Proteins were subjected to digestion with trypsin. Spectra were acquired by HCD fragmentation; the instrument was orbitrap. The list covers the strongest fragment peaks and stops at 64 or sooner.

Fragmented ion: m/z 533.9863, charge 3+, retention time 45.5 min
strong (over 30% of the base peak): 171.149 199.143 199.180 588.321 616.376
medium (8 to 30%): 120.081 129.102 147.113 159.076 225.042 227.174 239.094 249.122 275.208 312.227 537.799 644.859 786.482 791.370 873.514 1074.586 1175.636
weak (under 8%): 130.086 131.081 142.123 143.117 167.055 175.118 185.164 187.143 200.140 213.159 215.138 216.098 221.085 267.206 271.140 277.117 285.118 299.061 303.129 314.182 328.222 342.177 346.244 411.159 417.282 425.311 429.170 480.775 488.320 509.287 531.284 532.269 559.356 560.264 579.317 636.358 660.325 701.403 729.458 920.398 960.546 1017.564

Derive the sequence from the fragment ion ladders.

In neutral form, the 3+ precursor at m/z 533.9863 has a mass of 1598.937 Da.

Here is the y series, read from the C-terminus and starting from water plus a proton (19.018):
y1 147.113: +128.095 = K
y2 275.208: +128.095 = K
y3 346.244: +71.036 = A
y4 417.282: +71.038 = A
y5 488.320: +71.038 = A
y6 559.356: +71.036 = A
y7 616.376: +57.020 = G
y8 729.458: +113.082 = L/I
y9 786.482: +57.024 = G
y10 873.514: +87.032 = S
y11 960.546: +87.032 = S
y12 1017.564: +57.018 = G
y13 1074.586: +57.022 = G
y14 1175.636: +101.050 = T
From the final y ion to the whole peptide (MH+): 424.31 = a gap that this step does not resolve

From the N-terminus, the b series, with one proton (1.007) as its origin:
b2 199.143: +198.136 = possibly V + V
b3 312.227: +113.084 = L/I
b4 425.311: +113.084 = L/I

Putting the steps together: [198.136 Da]LLTGGSSGLGAAAAKK. This is not a full sequence. Each L may be isoleucine.

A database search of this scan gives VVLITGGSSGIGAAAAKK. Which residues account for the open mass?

- VV: calculated 198.137, observed 198.136
Whole peptide: calculated 1598.936 Da, measured 1598.937.

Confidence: 99%
Interpreted peaks:
  147.11 y1 +K
  275.21 y2 +K
  346.24 y3 +A
  417.28 y4 +A
  488.32 y5 +A
  559.36 y6 +A
  616.38 y7 +G
  729.46 y8 +I
  786.48 y9 +G
  873.51 y10 +S
  960.55 y11 +S
  480.78 y11^2
  1017.56 y12 +G
  509.29 y12^2
  1074.59 y13 +G
  537.80 y13^2
  1175.64 y14 +T
  588.32 y14^2
  644.86 y15^2 +I
  701.40 y16^2 +L
  199.14 b2 +VV
  312.23 b3 +L
  425.31 b4 +I
  129.10 y1-H2O
  130.09 y1-NH3
  579.32 y14-H2O^2
  171.15 a2
  131.08 TG-CO internal
  159.08 TG internal
  185.16 VL-CO internal
  187.14 IT-CO internal
  199.18 LI-CO internal
  200.14 AK internal
  213.16 VL internal
  215.14 IT internal
  216.10 TGG internal
  227.17 LI internal
  271.14 GAAA internal
  303.13 TGGS internal
  328.22 LIT internal